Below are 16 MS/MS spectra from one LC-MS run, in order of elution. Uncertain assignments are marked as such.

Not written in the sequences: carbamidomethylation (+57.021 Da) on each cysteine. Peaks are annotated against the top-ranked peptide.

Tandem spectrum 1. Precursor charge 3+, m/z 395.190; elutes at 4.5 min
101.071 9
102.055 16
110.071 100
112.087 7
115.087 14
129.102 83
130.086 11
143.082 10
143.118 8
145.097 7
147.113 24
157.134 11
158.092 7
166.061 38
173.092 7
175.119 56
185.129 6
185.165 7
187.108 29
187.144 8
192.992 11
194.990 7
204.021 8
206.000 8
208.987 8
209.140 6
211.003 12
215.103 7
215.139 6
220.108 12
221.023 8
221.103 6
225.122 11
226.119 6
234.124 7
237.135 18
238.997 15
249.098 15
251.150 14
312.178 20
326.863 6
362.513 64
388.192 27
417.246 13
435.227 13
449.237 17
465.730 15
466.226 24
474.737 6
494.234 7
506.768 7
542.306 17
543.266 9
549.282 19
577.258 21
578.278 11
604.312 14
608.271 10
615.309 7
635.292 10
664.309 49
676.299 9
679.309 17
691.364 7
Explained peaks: none made
Ranking: unknown

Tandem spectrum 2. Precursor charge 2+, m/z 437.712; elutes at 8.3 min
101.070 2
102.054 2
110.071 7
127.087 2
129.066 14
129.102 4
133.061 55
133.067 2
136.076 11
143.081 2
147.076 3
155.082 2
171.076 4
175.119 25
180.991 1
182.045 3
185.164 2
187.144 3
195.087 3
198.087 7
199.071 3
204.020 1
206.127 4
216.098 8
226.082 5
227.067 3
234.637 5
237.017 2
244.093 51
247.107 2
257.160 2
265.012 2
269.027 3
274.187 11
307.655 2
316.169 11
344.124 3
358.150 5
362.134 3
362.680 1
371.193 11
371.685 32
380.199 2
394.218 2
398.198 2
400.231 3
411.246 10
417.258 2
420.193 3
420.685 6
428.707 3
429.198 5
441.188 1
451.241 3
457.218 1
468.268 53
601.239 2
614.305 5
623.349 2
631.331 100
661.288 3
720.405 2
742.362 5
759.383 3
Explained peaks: none made
Ranking: not identified

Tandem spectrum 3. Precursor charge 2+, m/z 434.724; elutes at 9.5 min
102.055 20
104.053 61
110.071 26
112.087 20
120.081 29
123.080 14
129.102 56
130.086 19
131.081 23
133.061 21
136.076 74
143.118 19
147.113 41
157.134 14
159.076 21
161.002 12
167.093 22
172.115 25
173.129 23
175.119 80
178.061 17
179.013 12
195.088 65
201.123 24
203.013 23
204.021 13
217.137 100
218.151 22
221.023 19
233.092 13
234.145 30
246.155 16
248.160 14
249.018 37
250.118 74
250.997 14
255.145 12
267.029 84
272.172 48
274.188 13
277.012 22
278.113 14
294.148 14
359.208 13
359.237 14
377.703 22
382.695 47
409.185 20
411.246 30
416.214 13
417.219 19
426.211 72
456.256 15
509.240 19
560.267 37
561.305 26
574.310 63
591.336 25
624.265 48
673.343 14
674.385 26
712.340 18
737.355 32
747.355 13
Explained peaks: none made
Ranking: no reliable match

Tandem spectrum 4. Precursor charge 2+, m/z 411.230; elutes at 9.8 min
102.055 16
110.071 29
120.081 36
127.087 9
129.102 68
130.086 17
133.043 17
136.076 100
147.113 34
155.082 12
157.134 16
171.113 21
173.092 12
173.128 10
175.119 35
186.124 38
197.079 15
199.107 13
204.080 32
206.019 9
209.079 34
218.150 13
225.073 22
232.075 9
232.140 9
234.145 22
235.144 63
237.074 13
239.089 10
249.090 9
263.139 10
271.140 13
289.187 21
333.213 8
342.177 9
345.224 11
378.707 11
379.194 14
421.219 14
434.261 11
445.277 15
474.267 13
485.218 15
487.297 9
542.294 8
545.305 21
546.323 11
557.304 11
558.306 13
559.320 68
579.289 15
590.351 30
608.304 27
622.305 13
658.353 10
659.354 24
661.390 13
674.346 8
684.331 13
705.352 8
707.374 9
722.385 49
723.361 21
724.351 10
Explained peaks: 147.113 -> y1 +K | 218.150 -> y2 +A | 289.187 -> y3 +A | 445.277 -> y5 +GV | 559.320 -> y6 +N | 722.385 -> y7 +Y | 263.139 -> b2 +VY | 129.102 -> y1-H2O | 130.086 -> y1-NH3 | 542.294 -> y6-NH3 | 705.352 -> y7-NH3 | 235.144 -> a2 | 271.140 -> internal NGV | 342.177 -> internal NGVA | 136.076 -> Y immonium
Ranking:
1. VYNGVAAK (prob. 95%)
Monoisotopic mass: 820.4443 Da

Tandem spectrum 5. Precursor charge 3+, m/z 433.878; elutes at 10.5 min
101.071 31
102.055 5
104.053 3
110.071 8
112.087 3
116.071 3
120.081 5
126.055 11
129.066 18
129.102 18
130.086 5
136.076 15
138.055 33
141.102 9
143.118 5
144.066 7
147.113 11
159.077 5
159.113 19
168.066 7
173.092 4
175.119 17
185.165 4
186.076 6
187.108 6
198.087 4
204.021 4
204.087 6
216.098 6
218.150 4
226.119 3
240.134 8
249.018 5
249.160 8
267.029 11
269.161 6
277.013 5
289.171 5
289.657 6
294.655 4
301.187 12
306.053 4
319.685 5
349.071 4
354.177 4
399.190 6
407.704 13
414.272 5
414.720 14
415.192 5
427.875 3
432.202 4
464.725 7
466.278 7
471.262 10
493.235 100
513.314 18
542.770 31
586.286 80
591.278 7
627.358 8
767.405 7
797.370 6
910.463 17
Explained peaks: 175.119 -> y1 +R | 432.202 -> y3 +PC | 294.655 -> y4²⁺ +R | 407.704 -> y6²⁺ +PE | 464.725 -> y7²⁺ +N | 493.235 -> y8²⁺ +G | 542.770 -> y9²⁺ +V | 586.286 -> y10²⁺ +S | 129.066 -> b2 +GA | 216.098 -> b3 +S | 797.370 -> y6-NH3 | 399.190 -> y6-NH3²⁺ | 198.087 -> b3-H2O | 354.177 -> b5-H2O | 101.071 -> a2 | 427.875 -> precursor-H2O³⁺ | 159.077 -> internal AS | 159.113 -> internal SV-CO | 187.108 -> internal SV | 102.055 -> E immonium | 112.087 -> R-NH3 immonium
Ranking:
1. GASVGNPERPCR (prob. 98%)
Monoisotopic mass: 1298.6150 Da

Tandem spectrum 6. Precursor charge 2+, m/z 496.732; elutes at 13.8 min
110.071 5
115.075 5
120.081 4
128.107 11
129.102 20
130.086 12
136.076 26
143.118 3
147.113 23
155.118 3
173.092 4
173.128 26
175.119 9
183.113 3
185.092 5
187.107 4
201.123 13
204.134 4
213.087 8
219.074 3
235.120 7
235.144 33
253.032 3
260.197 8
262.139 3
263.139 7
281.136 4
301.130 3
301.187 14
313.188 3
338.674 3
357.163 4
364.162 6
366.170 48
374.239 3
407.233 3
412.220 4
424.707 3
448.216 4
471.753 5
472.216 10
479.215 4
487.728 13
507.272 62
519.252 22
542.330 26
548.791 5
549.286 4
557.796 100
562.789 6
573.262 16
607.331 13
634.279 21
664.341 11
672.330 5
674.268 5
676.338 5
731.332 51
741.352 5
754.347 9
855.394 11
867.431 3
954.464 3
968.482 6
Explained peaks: none made
Ranking: not identified

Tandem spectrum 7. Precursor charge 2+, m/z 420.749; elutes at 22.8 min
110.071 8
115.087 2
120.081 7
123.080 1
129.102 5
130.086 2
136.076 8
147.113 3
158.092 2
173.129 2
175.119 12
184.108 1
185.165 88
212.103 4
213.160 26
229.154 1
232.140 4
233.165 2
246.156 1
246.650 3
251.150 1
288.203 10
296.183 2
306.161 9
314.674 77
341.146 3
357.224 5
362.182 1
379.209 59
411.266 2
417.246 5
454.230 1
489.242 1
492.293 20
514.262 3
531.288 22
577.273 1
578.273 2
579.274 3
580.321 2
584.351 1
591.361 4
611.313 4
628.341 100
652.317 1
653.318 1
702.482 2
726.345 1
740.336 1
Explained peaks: 175.119 -> y1 +R | 288.203 -> y2 +L | 417.246 -> y3 +E | 531.288 -> y4 +N | 628.341 -> y5 +P | 314.674 -> y5²⁺ | 213.160 -> b2 +LV | 158.092 -> y1-NH3 | 514.262 -> y4-NH3 | 611.313 -> y5-NH3 | 306.161 -> y5-NH3²⁺ | 185.165 -> a2 | 184.108 -> internal PN-CO | 212.103 -> internal PN | 341.146 -> internal PNE | 454.230 -> internal PNEL
Ranking:
1. LVPNELR (prob. 90%)
Monoisotopic mass: 839.4865 Da

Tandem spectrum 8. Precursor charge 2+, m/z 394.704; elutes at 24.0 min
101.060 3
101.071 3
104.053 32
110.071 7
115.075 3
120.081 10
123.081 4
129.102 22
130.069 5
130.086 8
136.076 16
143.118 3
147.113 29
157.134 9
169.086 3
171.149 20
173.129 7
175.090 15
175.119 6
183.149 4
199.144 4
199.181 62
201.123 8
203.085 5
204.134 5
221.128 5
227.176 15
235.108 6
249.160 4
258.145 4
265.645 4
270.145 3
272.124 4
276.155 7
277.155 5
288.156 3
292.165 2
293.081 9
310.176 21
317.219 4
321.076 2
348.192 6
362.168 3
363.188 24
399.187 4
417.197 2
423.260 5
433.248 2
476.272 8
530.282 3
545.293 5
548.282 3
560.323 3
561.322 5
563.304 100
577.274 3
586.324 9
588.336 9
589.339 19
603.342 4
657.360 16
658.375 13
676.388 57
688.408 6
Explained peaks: none made
Ranking: unassigned

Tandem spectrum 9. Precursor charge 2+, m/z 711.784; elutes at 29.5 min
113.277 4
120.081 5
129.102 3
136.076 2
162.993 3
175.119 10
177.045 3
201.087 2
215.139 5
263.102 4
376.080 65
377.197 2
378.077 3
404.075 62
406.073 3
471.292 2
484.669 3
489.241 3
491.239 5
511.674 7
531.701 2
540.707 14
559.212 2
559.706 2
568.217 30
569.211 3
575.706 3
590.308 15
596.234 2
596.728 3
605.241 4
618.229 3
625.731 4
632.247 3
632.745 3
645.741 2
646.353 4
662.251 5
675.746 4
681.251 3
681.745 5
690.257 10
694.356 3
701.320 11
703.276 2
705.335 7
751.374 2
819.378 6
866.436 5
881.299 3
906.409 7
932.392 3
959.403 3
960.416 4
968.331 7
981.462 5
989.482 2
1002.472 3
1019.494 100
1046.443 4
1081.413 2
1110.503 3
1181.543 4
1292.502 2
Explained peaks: none made
Ranking: unidentified

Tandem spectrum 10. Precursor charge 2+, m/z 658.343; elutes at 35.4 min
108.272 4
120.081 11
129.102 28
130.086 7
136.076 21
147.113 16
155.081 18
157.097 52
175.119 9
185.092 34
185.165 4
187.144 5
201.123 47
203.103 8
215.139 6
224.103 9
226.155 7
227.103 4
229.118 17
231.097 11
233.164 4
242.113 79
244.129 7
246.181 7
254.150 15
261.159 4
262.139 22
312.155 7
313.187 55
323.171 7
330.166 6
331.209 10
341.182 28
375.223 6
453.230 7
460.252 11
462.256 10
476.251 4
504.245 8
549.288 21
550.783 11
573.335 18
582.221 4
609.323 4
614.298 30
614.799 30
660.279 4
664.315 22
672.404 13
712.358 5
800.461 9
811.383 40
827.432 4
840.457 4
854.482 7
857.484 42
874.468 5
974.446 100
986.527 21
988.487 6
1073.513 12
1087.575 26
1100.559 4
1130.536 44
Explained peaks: none made
Ranking: not identified

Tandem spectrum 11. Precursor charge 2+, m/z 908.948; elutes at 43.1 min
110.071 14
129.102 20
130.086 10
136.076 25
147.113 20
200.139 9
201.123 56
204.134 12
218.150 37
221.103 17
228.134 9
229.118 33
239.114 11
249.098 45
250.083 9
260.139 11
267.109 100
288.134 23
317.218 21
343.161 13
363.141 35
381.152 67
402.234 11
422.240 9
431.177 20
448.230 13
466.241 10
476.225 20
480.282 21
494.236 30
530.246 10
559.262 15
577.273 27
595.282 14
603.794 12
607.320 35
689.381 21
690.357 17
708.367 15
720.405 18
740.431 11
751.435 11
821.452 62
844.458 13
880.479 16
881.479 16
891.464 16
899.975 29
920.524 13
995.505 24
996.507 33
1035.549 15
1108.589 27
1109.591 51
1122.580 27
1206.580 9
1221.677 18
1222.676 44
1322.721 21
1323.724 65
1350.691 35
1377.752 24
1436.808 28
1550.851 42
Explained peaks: none made
Ranking: no reliable match

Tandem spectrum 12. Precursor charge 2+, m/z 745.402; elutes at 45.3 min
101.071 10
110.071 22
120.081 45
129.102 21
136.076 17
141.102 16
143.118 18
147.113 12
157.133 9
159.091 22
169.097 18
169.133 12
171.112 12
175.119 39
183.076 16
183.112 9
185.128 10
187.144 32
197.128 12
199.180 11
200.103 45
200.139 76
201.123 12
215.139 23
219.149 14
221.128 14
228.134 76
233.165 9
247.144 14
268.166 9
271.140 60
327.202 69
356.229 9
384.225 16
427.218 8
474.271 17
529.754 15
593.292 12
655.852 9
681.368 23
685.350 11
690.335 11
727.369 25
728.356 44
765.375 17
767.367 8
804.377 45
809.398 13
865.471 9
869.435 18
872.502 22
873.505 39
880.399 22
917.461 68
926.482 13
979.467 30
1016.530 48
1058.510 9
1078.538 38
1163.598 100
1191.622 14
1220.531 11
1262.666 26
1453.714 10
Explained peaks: none made
Ranking: unidentified

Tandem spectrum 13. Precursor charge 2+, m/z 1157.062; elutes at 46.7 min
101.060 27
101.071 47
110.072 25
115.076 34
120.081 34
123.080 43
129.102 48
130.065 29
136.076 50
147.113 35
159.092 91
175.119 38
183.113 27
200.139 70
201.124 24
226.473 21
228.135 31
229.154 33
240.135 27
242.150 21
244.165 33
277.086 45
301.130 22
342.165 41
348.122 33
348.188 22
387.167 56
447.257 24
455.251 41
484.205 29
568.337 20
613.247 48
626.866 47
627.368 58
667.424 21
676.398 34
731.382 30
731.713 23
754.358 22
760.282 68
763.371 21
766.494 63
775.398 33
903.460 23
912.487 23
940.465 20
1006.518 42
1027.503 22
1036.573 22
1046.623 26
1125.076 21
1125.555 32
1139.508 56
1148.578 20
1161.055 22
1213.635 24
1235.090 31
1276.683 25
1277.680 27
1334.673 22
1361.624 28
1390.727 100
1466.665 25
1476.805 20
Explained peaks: none made
Ranking: none found

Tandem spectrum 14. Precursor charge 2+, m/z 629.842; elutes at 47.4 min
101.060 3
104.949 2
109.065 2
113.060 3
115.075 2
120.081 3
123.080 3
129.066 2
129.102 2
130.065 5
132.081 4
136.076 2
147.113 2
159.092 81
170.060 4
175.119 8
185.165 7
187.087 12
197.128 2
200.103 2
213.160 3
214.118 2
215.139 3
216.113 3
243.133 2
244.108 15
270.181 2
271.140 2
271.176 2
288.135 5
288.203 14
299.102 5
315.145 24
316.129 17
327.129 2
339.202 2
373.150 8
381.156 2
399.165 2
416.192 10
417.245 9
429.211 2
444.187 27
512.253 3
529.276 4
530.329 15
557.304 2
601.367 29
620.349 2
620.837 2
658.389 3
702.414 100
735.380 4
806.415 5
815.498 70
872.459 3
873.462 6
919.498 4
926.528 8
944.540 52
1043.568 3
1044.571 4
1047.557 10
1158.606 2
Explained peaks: none made
Ranking: no peptide assigned
Part of the spectrum fits: LVGALADALNFR (2+), giving 175.119 -> y1 | 213.160 -> b2 | 270.181 -> b3 | 620.349 -> y5 | 735.380 -> y6 | 806.415 -> y7 | 919.498 -> y8 | 1047.557 -> y10

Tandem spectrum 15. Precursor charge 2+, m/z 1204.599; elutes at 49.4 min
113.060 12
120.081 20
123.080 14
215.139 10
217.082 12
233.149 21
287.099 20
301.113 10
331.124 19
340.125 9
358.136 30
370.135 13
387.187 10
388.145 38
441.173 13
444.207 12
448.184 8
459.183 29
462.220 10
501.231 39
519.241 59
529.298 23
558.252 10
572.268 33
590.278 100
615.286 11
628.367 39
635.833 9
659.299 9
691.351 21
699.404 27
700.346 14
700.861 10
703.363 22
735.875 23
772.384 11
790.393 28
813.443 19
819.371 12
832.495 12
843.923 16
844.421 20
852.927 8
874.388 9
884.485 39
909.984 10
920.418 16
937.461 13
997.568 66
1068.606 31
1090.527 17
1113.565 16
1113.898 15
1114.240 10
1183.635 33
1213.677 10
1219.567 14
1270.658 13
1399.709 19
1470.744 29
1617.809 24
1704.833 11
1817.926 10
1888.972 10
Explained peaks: none made
Ranking: not identified

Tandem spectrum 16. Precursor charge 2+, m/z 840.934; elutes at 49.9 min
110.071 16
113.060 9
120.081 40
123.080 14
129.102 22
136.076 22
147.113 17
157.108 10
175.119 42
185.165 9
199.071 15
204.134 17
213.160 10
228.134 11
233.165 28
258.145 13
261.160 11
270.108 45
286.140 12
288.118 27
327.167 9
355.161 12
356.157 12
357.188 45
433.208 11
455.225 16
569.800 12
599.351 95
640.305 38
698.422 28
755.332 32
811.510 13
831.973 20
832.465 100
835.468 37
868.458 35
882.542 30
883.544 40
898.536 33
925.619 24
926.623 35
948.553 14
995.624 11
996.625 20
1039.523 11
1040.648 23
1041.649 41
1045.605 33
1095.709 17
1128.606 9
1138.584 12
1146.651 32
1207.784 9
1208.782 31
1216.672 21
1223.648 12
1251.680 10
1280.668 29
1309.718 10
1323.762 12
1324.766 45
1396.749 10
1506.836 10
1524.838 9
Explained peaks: 175.119 -> y1 +R | 835.468 -> y7 | 948.553 -> y8 +I | 1223.648 -> y11 +GAM(ox) | 1280.668 -> y12 +G | 288.118 -> b3 +DTA | 157.108 -> y1-H2O | 1216.672 -> y12-CH4SO | 199.071 -> b2-H2O | 270.108 -> b3-H2O | 120.081 -> F immonium
Ranking:
1. DTALGGAM(ox)IGFTELLR (prob. 90%)
Monoisotopic mass: 1679.8553 Da

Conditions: Proteins were cut into peptides with trypsin. Note that the data were acquired on Orbitrap Exploris 480 with HCD fragmentation.